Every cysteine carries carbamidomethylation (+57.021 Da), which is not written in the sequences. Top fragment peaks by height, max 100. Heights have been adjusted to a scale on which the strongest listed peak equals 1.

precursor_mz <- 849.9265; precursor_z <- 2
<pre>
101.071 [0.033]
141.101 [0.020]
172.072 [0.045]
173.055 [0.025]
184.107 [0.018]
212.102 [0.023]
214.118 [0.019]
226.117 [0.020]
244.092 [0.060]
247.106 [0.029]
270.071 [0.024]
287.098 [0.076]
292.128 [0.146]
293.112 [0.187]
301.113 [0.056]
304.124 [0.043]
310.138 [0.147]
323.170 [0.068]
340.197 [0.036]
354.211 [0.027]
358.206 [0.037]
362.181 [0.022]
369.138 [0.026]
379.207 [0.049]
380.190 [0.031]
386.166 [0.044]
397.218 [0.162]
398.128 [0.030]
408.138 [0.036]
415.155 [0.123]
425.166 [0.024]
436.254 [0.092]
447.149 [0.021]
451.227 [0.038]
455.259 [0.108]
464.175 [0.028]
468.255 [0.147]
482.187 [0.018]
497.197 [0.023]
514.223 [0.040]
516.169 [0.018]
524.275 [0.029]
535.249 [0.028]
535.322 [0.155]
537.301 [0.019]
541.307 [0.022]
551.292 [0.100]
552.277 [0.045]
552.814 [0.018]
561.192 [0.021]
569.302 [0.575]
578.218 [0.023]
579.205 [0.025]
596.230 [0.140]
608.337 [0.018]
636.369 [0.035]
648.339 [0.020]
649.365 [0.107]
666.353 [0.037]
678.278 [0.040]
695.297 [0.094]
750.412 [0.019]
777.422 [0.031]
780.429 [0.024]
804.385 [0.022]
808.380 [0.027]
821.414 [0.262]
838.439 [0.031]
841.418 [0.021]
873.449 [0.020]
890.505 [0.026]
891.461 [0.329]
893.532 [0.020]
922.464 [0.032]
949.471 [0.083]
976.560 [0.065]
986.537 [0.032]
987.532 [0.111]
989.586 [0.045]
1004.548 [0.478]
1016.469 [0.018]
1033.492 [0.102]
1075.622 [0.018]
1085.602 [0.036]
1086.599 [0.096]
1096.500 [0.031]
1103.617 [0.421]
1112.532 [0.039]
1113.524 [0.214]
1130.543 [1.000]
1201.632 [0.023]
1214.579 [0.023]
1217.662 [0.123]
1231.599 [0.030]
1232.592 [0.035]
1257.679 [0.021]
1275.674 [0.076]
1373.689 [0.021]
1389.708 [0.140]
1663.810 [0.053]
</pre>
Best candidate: GNPKATPPQIVNGDQY, probability 99%
Mods: none
Chemical formula: C74H115N21O25
Error: +0.7 ppm
Share of listed intensity explained: 84%
Observed mass: 1697.838 Da
Stretches of unproven order: P3-K4, P8-Q9, Q15-Y16
Identified fragments:
mz,ion
1130.543,y10+
569.302,b6+
1004.548,b10+
1103.617,b11+
891.461,b9+
821.414,y15++
1113.524,y10-NH3+
293.112,y2-NH3+
397.218,b4+
535.322,int. PPQIV
310.138,y2+
468.255,b5+
292.128,y2-H2O+
596.230,y5+
1389.708,b14+
1217.662,b12+
415.155,int. NGDQ
455.259,int. QIVN
649.365,int. PPQIVN
1033.492,y9+
551.292,b6-H2O+
1086.599,b11-NH3+
695.297,y6+
436.254,int. PPQI
287.098,int. NGD
323.170,int. PPQ
976.560,a10+
244.092,int. DQ
301.113,int. GDQ
379.207,b4-H2O+
172.072,b2+
552.277,b6-NH3+
386.166,int. VNGD
1112.532,y10-H2O+
451.227,b5-NH3+
666.353,b7+
340.197,int. NPK
1085.602,b11-H2O+
408.138,y3-NH3+
1232.592,y11+ M+1
101.071,immonium Q
986.537,b10-H2O+
380.190,b4-NH3+
1231.599,y11+
464.175,y4-H2O+
808.380,y7+
579.205,y5-NH3+
173.055,int. GD
425.166,y3+
212.102,int. NP
578.218,y5-H2O+
541.307,a6+
841.418,precursor-NH3++
226.117,int. PQ
873.449,b9-H2O+
648.339,b7-H2O+
214.118,int. VN
184.107,int. NP-CO
1016.469,y9-NH3+
482.187,y4+
1075.622,a11+

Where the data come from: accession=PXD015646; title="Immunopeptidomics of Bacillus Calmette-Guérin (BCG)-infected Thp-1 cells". Recorded for this sample: organism: Homo sapiens infected with Mycobacterium bovis BCG; strain: THP-1; material: macrophage-like cells (PMA-differentiated); treatment: infection with BCG-GFP; extract: HLA class I-bound peptides (W6/32 immunoprecipitation); fraction: pooled odd HPLC fractions. No protease step here; the peptides were measured undigested. The spectra were recorded on Orbitrap Fusion Lumos.